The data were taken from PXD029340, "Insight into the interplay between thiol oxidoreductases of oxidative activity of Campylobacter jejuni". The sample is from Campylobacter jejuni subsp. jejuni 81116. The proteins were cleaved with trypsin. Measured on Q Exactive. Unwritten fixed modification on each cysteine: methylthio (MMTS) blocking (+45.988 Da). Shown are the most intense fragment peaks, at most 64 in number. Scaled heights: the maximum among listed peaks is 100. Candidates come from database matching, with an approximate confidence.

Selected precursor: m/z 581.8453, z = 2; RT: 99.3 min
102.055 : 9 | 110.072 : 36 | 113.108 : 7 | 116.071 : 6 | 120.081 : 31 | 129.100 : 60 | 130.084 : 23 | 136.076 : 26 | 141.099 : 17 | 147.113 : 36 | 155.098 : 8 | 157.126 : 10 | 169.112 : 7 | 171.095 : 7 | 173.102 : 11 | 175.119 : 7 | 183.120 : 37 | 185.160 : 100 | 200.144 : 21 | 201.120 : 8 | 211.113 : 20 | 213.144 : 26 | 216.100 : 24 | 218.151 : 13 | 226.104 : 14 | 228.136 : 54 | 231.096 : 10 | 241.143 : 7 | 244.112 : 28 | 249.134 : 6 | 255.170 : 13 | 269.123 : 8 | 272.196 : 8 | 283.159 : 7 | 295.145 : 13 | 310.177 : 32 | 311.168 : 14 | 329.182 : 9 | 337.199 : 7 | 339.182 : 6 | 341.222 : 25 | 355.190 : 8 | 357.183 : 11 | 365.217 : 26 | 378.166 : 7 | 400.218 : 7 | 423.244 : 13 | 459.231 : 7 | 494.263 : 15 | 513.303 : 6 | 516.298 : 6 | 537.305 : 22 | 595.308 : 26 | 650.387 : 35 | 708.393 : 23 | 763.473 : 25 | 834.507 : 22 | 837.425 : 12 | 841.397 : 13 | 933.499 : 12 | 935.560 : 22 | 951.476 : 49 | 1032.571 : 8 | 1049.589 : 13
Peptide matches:
* INTAILNLYK [confident, 99%]
Mods: none | Molecular formula: C54H91N13O15 | Calculated mass: 1161.6758 Da | Mass error: +0.2 ppm | Measured neutral mass: 1161.676 Da
Fragment annotation:
102.055 : 9 [?] | 110.072 : 36 [?] | 113.108 : 7 [?] | 116.071 : 6 [?] | 120.081 : 31 [?] | 129.100 : 60 [?] | 130.084 : 23 [?] | 136.076 : 26 [Imm-Y] | 141.099 : 17 [?] | 147.113 : 36 [y1] | 155.098 : 8 [?] | 157.126 : 10 [?] | 169.112 : 7 [?] | 171.095 : 7 [?] | 173.102 : 11 [?] | 175.119 : 7 [?] | 183.120 : 37 [?] | 185.160 : 100 [?] | 200.144 : 21 [?] | 201.120 : 8 [?] | 211.113 : 20 [?] | 213.144 : 26 [?] | 216.100 : 24 [?] | 218.151 : 13 [?] | 226.104 : 14 [?] | 228.136 : 54 [b2] | 231.096 : 10 [?] | 241.143 : 7 [?] | 244.112 : 28 [?] | 249.134 : 6 [?] | 255.170 : 13 [?] | 269.123 : 8 [?] | 272.196 : 8 [?] | 283.159 : 7 [?] | 295.145 : 13 [?] | 310.177 : 32 [y2] | 311.168 : 14 [b3-18] | 329.182 : 9 [b3] | 337.199 : 7 [?] | 339.182 : 6 [?] | 341.222 : 25 [?] | 355.190 : 8 [?] | 357.183 : 11 [?] | 365.217 : 26 [?] | 378.166 : 7 [?] | 400.218 : 7 [b4] | 423.244 : 13 [?] | 459.231 : 7 [?] | 494.263 : 15 [?] | 513.303 : 6 [b5] | 516.298 : 6 [y9-18^2] | 537.305 : 22 [y4] | 595.308 : 26 [?] | 650.387 : 35 [y5] | 708.393 : 23 [?] | 763.473 : 25 [y6] | 834.507 : 22 [y7] | 837.425 : 12 [?] | 841.397 : 13 [?] | 933.499 : 12 [?] | 935.560 : 22 [y8] | 951.476 : 49 [?] | 1032.571 : 8 [y9-17] | 1049.589 : 13 [y9]